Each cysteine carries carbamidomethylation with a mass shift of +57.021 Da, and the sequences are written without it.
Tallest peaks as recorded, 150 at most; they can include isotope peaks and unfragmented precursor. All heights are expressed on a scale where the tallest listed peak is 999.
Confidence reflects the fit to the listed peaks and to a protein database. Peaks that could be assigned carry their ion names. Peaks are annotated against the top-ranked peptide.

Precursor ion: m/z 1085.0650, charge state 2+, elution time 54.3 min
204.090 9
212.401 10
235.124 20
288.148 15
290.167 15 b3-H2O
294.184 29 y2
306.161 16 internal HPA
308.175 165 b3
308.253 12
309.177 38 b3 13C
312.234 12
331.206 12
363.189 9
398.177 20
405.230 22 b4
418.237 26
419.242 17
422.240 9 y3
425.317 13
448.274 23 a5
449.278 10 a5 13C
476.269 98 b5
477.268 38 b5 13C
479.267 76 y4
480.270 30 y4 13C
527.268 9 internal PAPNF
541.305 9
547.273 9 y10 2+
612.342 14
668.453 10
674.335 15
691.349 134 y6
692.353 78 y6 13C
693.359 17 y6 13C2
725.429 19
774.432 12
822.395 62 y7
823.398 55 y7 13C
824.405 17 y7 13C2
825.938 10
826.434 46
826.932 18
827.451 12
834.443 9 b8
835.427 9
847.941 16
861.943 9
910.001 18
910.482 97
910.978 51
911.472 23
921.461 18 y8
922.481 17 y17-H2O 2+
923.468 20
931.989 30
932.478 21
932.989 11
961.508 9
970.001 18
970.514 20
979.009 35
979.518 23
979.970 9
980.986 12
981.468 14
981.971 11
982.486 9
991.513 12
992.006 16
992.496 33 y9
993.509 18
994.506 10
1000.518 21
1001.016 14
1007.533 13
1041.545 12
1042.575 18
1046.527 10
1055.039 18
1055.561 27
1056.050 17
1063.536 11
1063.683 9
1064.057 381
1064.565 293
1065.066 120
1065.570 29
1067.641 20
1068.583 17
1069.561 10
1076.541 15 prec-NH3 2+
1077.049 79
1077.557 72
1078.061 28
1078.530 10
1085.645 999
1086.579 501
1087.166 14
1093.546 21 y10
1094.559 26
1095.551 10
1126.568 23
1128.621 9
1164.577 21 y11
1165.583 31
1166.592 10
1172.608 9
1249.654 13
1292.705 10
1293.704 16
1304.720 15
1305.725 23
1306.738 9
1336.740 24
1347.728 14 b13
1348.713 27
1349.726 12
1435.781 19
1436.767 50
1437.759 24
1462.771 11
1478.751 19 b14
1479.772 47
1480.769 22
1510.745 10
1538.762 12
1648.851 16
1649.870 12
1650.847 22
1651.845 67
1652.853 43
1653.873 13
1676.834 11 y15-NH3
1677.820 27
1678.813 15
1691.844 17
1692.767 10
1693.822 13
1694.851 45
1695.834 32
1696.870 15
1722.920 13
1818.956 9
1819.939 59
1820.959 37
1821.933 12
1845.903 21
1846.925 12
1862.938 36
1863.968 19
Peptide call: IGHPAPNFK[+43.0058]ATAVMPDGQFK
How sure: good
Lower-ranked matches: nothing close
Precursor mass error: +14.6 ppm
Share of listed intensity explained: 20%
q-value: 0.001
Protein: Peroxiredoxin-1 (PRDX1, Q06830)
Residues: 8-27
Neutral mass: 2168.115 Da
Order taken from the database: I1-H3, P6-F8, P15-D16, F19-K20

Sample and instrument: Organism(s): Homo sapiens. The sample: strain: HK-2; material: cells. Protease: trypsin. Fragmentation was carried out by HCD, with Q Exactive as the instrument.